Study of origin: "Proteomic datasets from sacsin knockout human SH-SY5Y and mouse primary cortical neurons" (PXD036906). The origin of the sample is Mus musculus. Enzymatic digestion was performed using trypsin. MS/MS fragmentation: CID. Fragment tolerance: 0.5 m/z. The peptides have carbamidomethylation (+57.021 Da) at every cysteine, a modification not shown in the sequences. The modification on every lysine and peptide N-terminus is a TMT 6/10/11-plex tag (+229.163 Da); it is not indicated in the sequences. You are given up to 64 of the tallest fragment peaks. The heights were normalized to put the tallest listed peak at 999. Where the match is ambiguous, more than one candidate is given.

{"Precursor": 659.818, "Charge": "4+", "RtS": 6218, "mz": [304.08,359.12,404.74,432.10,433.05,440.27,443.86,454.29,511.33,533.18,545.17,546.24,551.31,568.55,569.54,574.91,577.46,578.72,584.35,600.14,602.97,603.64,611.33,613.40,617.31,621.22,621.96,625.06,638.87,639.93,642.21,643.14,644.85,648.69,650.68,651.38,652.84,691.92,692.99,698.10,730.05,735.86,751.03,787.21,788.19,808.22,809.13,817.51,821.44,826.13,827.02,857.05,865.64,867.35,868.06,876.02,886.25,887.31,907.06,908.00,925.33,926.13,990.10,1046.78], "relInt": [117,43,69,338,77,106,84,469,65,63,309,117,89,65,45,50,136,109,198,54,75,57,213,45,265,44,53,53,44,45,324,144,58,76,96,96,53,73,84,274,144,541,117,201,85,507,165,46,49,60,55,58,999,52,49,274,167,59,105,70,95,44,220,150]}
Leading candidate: TDSCDVNDCVQQVVELLQER
Match confidence: very high, 99%
Modifications: only the fixed ones
Molecular formula: C104[13C]4H179N30[15N]O41S2
Theoretical neutral mass: 2635.2421 Da
Explained intensity: 54%
Bond coverage: 11 of 19
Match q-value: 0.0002
Species: Mus musculus
Labelled peaks: 304.08 [y2]; 432.10 [y3]; 433.05 [y3 isotope]; 443.86 [y7++]; 454.29 [b6++]; 533.18 [b3]; 545.17 [y4]; 546.24 [y4 isotope]; 621.22 [y10++]; 698.10 [b10++]; 751.03 [y12++]; 787.21 [y6]; 788.19 [y6 isotope]; 808.22 [b5]; 809.13 [b5 isotope]; 865.64 [y14++]; 876.02 [b13++]; 886.25 [y7]; 887.31 [y7 isotope]; 925.33 [b14++]; 990.10 [b15++]; 1046.78 [b16++]